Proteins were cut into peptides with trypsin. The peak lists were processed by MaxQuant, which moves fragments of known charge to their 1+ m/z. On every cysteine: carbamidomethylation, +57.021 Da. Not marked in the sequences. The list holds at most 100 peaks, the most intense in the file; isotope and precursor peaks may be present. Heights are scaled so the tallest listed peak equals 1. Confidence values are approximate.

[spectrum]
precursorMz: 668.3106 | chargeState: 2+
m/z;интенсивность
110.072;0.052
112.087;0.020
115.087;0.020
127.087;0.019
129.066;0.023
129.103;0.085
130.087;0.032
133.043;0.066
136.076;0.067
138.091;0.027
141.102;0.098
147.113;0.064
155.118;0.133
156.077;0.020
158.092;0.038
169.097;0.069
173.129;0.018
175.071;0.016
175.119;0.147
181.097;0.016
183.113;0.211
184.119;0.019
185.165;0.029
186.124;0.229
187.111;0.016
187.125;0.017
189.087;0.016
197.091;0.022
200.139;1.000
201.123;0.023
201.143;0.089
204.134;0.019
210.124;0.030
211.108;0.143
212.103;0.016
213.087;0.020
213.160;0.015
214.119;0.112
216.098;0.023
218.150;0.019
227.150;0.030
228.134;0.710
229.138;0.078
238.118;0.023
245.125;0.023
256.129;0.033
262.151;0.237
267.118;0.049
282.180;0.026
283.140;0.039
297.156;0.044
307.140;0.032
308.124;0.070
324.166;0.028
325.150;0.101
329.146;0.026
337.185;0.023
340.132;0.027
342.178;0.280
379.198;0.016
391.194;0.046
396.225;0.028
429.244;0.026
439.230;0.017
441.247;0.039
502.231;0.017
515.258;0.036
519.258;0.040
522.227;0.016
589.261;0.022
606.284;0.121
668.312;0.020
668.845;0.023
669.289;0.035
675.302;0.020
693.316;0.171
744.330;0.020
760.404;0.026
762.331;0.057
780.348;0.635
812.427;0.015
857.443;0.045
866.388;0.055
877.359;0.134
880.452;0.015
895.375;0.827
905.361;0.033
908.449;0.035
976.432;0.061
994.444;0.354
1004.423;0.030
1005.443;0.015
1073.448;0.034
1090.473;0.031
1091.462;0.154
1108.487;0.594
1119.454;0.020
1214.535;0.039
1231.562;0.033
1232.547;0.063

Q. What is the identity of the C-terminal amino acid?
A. It is arginine (R).

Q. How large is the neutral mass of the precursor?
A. Mass (neutral) 1334.607 Da, computed as (m/z − 1.00728) × 2.

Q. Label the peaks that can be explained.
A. y1 = 175.119; y2 = 262.151; y3 = 391.194; y4 = 519.258; y5 = 606.284; y6 = 693.316; y7 = 780.348; y8 = 895.375; y9 = 994.444; y10 = 1108.487; b2 = 228.134; b3 = 342.178; b4 = 441.247; y1-NH3 = 158.092; y2-NH3 = 245.125; y4-NH3 = 502.231; y5-NH3 = 589.261; y6-H2O = 675.302; y7-H2O = 762.331; y8-H2O = 877.359; y9-H2O = 976.432; y10-H2O = 1090.473; y10-NH3 = 1091.462; b2-H2O = 210.124; b2-NH3 = 211.108; b3-H2O = 324.166; b3-NH3 = 325.150; a2 = 200.139; precursor^2+ = 668.312; int. SS = 175.071; int. NV-CO = 186.124; int. NV = 214.119; int. SQ = 216.098; int. NVD = 329.146; imm(R-NH3) = 112.087; int. NV-CO M+1 = 187.125; a2 M+1 = 201.143; b2 M+1 = 229.138

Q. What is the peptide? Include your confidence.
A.
- NLNVDSSSQESR (99%)

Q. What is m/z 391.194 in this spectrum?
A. For m/z 391.194, the assignment is y3: the last 3 residues (ESR), charge 1+.

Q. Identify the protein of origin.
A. Fidgetin-like protein 1 (LOC118266621, A0A9R0EHZ4, Spodoptera frugiperda), residues 155 to 166 (shared; other genes: 1).

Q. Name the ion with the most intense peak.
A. m/z 200.139 = a2; the first 2 residues (NL), charge 1+, minus CO.

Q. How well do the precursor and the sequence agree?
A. m/z calculated: 668.3104. Resulting error: +0.3 ppm.